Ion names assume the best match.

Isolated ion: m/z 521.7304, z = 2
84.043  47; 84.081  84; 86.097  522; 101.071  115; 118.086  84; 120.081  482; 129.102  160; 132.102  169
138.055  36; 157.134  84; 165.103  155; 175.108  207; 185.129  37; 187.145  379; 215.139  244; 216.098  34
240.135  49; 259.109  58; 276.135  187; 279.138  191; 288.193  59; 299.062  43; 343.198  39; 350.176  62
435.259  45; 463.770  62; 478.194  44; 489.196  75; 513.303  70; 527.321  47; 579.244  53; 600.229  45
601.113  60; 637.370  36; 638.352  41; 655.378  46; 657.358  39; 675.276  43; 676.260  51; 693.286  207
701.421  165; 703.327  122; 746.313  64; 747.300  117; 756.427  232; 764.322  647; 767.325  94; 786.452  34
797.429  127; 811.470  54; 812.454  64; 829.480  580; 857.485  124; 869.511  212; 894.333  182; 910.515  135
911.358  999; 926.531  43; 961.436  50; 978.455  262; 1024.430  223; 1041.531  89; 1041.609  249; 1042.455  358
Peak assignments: 132.102 = y1 +L | 279.138 = y2 +M[Oxidation] | 350.176 = y3 +A | 767.325 = y7 | 276.135 = b2 +FQ | 478.194 = b4 +SD | 579.244 = b5 +T | 693.286 = b6 +N | 764.322 = b7 +A | 911.358 = b8 +M[Oxidation] | 703.327 = y7-CH4SO | 259.109 = b2-NH3 | 675.276 = b6-H2O | 676.260 = b6-NH3 | 746.313 = b7-H2O | 747.300 = b7-NH3 | 894.333 = b8-NH3 | 1042.455 = precursor | 216.098 = internal QS | 84.043 = imm. Q-NH3 | 86.097 = imm. L/I | 101.071 = imm. Q | 120.081 = imm. F
Best match: FQSDTNAM[Oxidation]L 99%
Molecular formula: C43H67N11O17S
Monoisotopic mass: 1041.4437 Da
Precursor error: +2.4 ppm
Intensity explained: 50%
Bonds covered: 6 of 8
Neutral mass: 1041.446 Da
Stretches of unproven order: F1-Q2, S3-D4
Likely co-fragmented peptide: TLQKEGVIGV [z=2] - 118.086 = y1 | 175.108 = y2 | 215.139 = b2 | 288.193 = y3 | 343.198 = b3 | 657.358 = b6 | 701.421 = y7 | 756.427 = b7 | 829.480 = y8 | 869.511 = b8 | 926.531 = b9

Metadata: organism=Homo sapiens. Experimental condition: run type: fraction series; strain: SK-N-MC expressing HLA-A*02:01; material: cells; health: Ewing sarcoma; treatment: untreated; extract: HLA class I peptides (bb7.2 immunoprecipitation); fraction: 7. Take into account that no protease digestion was applied to these peptides. Run on Orbitrap Fusion.